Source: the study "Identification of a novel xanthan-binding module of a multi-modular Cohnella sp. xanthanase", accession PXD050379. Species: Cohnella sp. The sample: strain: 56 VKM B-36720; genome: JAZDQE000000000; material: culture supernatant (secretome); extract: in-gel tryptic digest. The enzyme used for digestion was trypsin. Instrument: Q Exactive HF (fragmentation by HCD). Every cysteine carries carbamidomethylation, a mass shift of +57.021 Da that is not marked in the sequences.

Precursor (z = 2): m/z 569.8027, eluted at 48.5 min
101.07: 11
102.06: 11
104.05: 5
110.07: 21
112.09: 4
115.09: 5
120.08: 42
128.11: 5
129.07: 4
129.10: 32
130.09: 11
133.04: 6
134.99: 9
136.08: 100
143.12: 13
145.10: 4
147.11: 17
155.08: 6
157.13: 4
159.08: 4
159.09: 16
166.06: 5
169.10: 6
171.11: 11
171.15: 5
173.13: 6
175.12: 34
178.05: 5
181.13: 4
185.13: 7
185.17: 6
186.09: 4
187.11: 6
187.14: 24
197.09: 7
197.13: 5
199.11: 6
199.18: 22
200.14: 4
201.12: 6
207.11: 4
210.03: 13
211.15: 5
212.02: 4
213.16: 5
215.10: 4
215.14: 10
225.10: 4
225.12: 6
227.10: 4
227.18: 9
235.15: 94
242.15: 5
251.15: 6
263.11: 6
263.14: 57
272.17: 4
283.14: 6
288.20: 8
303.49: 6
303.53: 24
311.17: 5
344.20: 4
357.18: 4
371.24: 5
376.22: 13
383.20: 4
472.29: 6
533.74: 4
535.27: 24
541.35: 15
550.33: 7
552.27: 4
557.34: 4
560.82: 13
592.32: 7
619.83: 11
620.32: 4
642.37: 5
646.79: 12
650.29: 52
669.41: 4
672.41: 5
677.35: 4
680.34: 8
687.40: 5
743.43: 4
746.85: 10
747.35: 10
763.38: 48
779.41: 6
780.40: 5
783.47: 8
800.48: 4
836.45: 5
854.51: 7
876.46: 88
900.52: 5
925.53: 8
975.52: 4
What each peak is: 175.12 [y(1) +R] | 535.27 [y(5)] | 650.29 [y(6) +D] | 763.38 [y(7) +I] | 876.46 [y(8) +L] | 263.14 [b(2) +YV] | 376.22 [b(3) +L] | 235.15 [a(2)] | 101.07 [internal-AG-CO] | 129.07 [internal-AG] | 185.17 [internal-VL-CO] | 199.18 [internal-LI-CO] | 213.16 [internal-VL] | 227.18 [internal-LI] | 104.05 [Imm-M] | 112.09 [Imm-R-NH3] | 136.08 [Imm-Y]
Suggested sequence: YVLIDTAGMR
How sure: 99%
Mods: none; Formula: C50H83N13O15S; Monoisotopic mass: 1137.5852 Da; Intensity explained: 47%; Cleavages seen: 5 of 9; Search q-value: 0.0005